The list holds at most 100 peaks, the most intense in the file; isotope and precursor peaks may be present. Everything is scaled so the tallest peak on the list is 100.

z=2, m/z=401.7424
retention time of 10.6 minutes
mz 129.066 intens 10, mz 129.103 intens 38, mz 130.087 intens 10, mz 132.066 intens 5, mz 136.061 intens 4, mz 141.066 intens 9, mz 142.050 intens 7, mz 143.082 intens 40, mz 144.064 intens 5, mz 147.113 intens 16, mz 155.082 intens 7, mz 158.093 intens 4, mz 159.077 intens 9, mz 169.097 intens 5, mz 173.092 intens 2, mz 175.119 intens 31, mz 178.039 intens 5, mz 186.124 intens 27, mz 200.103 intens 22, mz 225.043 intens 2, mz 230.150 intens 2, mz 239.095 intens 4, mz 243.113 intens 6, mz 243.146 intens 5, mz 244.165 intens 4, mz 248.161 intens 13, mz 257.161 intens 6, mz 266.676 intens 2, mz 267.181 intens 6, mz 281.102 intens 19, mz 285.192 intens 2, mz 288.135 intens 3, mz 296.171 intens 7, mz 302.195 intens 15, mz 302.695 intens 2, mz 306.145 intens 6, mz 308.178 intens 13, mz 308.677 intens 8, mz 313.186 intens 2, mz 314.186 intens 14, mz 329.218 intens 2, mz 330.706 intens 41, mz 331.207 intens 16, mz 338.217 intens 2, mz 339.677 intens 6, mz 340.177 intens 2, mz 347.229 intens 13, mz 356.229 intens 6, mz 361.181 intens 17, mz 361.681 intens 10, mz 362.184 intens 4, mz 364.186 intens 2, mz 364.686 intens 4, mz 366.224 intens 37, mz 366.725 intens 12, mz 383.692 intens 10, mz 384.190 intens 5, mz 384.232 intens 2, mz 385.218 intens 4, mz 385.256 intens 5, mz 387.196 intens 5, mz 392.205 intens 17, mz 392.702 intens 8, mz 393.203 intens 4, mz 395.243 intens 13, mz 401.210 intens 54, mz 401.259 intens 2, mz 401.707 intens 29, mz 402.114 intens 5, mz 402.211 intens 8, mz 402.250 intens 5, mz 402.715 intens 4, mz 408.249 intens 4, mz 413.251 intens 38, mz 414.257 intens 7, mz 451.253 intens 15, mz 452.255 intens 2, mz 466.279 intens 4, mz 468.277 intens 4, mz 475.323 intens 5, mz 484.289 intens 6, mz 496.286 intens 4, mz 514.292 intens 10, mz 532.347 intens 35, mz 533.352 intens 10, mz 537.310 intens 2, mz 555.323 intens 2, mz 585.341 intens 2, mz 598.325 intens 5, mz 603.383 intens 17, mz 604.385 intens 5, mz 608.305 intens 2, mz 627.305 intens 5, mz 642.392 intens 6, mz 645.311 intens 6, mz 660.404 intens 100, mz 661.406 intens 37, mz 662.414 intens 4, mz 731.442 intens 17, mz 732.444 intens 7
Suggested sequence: AAGAGKVTK
Certainty: 0.99
Next best: none close
Modified residues: none
Error: -0.8 ppm
Explained intensity: 52%
Bonds covered: 8 of 8
Order taken from the database: none
What each peak is: 660.404 (y(7)) | 330.706 (y(7)²⁺) | 143.082 (b(2)) | 129.103 (y(1)-H2O) | 366.224 (y(8)²⁺) | 661.406 (y(7) 13C) | 532.347 (y(5)) | 186.124 (internal GK) | 200.103 (b(3)) | 731.442 (y(8)) | 603.383 (y(6)) | 331.207 (y(7)²⁺ 13C) | 147.113 (y(1)) | 302.195 (y(6)²⁺) | 347.229 (y(3)) | 248.161 (y(2)) | 366.725 (y(8)²⁺ 13C) | 130.087 (y(1)-NH3) | 129.066 (internal AG) | 533.352 (y(5) 13C) | 732.444 (y(8) 13C) | 642.392 (y(7)-H2O) | 356.229 (internal AGKV) | 257.161 (internal AGK) | 604.385 (y(6) 13C) | 475.323 (y(4)) | 662.414 (y(7) 13C2) | 285.192 (internal GKV) | 266.676 (y(5)²⁺) | 230.150 (y(2)-H2O) | 537.310 (b(7)-H2O) | 302.695 (y(6)²⁺ 13C) | 555.323 (b(7)) | 329.218 (y(3)-H2O)

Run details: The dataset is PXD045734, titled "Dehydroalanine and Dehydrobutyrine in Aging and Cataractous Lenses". Sample species: Homo sapiens. Sample details: material: lens fiber cells; extract: urea-insoluble fraction. The proteins had been digested by trypsin. Run on Q Exactive, fragmented with HCD.